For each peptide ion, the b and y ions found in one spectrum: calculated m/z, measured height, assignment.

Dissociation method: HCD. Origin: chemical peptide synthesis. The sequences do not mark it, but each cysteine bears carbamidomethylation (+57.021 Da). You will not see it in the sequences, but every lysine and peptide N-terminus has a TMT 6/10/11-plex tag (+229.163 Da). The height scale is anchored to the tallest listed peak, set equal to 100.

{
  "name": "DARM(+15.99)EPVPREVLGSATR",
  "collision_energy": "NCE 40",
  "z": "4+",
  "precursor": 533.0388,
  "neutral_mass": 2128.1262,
  "x": [175.119,276.167,286.671,345.197,347.204,416.234,424.710,434.236,473.237,491.257,509.271,522.771,543.307,592.841,595.653,604.341,641.367,652.345,703.410,705.889,832.452],
  "intensity": [58,4,23,100,8,12,4,8,4,58,4,6,21,4,2,23,52,6,8,6,8],
  "assignment": ["y1","y2","b3^2","b1","y3","b2","b5^2","y4","b6^2","y5","b11^3","b7^2","y10^2","y11^2","y16^3","y6","y12^2","b16^3","y7","y13^2","y8"]
}

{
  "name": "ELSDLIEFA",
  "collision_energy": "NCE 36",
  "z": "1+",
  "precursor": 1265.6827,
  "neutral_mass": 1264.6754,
  "x": [359.213,472.297,559.329,674.356,787.440,900.524,1029.567],
  "intensity": [28,13,8,100,32,12,8],
  "assignment": ["b1","b2","b3","b4","b5","b6","b7"]
}

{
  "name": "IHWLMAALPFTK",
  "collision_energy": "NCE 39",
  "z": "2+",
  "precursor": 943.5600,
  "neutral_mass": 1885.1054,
  "x": [343.254,376.276,477.323,480.313,491.281,624.392,666.393,721.445,779.477,834.529,905.566,910.517,976.603,981.554,1052.591,1107.643,1165.675,1220.727],
  "intensity": [40,24,19,51,5,6,40,100,29,19,12,20,10,28,22,11,10,11],
  "assignment": ["b1","y1","y2","b2","b6^2","y3","b3","y4","b4","y5","y6","b5","y7","b6","b7","y8","b8","y9"]
}

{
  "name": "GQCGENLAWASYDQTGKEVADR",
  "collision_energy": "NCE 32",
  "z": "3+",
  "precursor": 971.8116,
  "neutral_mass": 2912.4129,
  "x": [175.119,287.192,290.146,361.183,415.250,460.251,473.780,502.290,552.814,575.281,589.294,616.843,632.302,674.357,755.889,761.345,799.405,834.923,875.388,927.963,963.481,988.472,1003.573,1020.023,1059.509,1077.045,1104.621,1163.070,1170.077,1227.592,1232.680,1245.588,1250.092,1277.126,1312.644,1314.121,1316.625,1347.707,1370.158,1403.657,1510.770,1566.721,1597.802,1668.839,1681.748],
  "intensity": [58,5,3,6,9,15,2,7,6,9,5,100,4,9,8,14,15,16,27,19,18,18,6,5,55,7,6,7,6,14,7,12,11,6,4,3,9,10,59,4,5,2,11,6,19],
  "assignment": ["y1","b1","y2","y3","b2","y4","y6^2","y7^2","y8^2","b3","y5","y9^2","b4","y10^2","y11^2","b5","y12^2","y13^2","b6","y14^2","y15^2","b7","y7","y16^2","b8","y17^2","y8","b17^2","y19^2","b18^2","y9","b9","y20^2","b19^2","b20^2","y21^2","b10","y10","b21^2","b11","y11","b12","y12","y13","b13"]
}